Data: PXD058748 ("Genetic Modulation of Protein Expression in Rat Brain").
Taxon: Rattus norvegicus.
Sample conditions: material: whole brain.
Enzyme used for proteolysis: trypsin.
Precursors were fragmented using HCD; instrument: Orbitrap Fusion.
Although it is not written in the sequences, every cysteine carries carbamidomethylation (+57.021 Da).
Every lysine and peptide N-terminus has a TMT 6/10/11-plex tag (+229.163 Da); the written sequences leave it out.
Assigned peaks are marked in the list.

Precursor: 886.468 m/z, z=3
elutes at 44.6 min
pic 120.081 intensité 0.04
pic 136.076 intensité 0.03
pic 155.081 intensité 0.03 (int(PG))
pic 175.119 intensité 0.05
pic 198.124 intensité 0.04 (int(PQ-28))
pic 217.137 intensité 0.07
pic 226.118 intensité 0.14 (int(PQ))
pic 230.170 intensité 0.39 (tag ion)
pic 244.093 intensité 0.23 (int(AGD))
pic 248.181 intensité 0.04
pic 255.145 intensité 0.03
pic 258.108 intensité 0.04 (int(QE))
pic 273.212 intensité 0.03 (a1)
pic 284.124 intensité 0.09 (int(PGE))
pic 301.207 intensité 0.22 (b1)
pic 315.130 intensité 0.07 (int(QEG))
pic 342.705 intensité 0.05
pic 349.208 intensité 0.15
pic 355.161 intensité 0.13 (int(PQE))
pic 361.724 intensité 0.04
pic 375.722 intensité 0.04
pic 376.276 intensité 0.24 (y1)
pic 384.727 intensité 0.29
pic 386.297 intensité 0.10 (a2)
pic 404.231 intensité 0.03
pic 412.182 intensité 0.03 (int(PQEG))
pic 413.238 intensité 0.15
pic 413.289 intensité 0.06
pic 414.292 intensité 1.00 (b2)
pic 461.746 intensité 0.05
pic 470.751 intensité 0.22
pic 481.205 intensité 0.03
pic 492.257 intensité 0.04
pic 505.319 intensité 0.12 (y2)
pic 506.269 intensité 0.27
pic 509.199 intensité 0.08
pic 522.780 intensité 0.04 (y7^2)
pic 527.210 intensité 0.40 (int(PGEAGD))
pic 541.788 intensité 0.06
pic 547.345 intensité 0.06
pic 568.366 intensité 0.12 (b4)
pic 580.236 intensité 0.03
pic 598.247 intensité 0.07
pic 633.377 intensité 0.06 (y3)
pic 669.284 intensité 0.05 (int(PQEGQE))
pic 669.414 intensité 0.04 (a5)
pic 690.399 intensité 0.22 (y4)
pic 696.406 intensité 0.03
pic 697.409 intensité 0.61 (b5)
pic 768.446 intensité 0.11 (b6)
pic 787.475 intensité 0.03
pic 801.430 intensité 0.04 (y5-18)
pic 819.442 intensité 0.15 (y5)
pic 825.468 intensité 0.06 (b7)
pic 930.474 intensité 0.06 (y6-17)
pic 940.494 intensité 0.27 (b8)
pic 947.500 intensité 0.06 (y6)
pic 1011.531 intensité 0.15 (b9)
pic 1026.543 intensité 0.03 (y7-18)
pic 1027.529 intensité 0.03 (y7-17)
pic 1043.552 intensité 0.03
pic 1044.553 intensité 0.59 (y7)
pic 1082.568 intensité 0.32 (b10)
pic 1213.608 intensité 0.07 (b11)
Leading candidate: AIPGEAGDAAMLSSLPQEGQEK
Chance of being right: 99%
Also possible: none in contention
Molecular formula: C108[13C]8H191N27[15N]2O39S | Calculated mass: 2656.3784 Da | Intensity explained: 75% | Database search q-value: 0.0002 | From protein: Regulator of microtubule dynamics protein 3 (Rmdn3, Q66H15) | Location: 68-89 | Order not shown by the fragments: P3-G4, L12-L15